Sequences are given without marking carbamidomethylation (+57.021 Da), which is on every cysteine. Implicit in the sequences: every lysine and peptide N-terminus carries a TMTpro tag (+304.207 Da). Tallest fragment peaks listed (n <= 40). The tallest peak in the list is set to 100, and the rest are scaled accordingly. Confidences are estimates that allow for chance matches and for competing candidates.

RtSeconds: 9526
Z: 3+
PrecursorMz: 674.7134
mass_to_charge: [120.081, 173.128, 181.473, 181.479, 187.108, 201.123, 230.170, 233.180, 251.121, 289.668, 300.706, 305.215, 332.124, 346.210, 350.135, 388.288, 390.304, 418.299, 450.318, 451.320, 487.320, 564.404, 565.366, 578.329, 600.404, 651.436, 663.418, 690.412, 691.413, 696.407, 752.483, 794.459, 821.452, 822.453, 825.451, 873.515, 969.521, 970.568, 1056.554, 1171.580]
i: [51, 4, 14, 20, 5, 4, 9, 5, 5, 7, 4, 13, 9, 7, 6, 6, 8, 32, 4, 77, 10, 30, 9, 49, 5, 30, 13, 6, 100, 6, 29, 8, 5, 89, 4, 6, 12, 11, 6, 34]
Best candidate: ICLMFSDVTSLK
Est. probability: 99%
Other possibilities: -
Mods: only the fixed ones
Formula: C78[13C]14H154N16[15N]4O25S2
Monoisotopic mass: 2021.1187 Da
Share of listed intensity explained: 80%
Cleavages seen: 11 of 11
Precursor neutral mass: 2021.118 Da
Order taken from the database: none
Matched peaks:
451.320,y1
564.404,y2
651.436,y3
752.483,y4
418.299,b1
578.329,b2
691.413,b3
822.453,b4
969.521,b5
1056.554,b6
1171.580,b7
390.304,a1
663.418,a3
794.459,a4
173.128,internal-VT-28
201.123,internal-VT
332.124,internal-FSD-18
350.135,internal-FSD
120.081,imm(F)
305.215,cleaved tag

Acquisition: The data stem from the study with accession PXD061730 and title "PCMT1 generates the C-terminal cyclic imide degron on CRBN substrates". Organisms in this study: Homo sapiens and Mus musculus. Peptides were produced with trypsin as the protease. Setup: Orbitrap Eclipse, HCD.